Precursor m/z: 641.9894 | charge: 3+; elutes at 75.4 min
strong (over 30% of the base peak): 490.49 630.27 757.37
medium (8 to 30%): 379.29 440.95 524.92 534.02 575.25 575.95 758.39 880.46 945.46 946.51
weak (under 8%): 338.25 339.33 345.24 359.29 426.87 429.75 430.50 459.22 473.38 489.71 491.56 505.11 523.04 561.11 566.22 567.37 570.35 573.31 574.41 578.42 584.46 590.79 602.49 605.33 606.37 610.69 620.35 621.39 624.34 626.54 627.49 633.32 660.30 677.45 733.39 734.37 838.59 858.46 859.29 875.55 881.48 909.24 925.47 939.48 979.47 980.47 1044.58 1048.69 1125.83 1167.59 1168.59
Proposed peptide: [TMT6plex]-GTAC[Carbamidomethyl]GGFVSTPSGGGGGLR (near certain)
Calculated mass: 1922.9471 Da | Matched intensity: 47% | Backbone bonds with an ion: 6 of 18 | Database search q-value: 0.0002 | Protein: Dead deah box helicase (PAPYR_3135, A0ABQ8UQE9) | Protein's organism: Paratrimastix pyriformis | Order taken from the database: G1-F7, P11-S12, G17-R19
Fragment annotation:
- y9, 757.37
- b8++, 490.49
- b10-H2O++, 575.25
- y9 isotope, 758.39
- y9++, 379.29
- y11, 945.46
- b9-H2O++, 524.92
- b7, 880.46
- b9++, 534.02
- b7++, 440.95
- b10++, 584.46
- y12++, 523.04
- b7 isotope, 881.48
- y10, 858.46
- y11++, 473.38
- b8, 979.47
- b10, 1167.59
- y3, 345.24
- y10 isotope, 859.29
- y7, 573.31
- y10++, 429.75
- y12, 1044.58
- b8 isotope, 980.47

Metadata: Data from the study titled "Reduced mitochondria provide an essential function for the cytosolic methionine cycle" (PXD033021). Source species: Paratrimastix pyriformis. Experimental condition: material: cells; tmt channels: differential centrifugation subcellular fractions (LOPIT). Digestion enzyme: trypsin. Measured on Orbitrap Fusion (CID). Fragment tolerance: 0.5 m/z.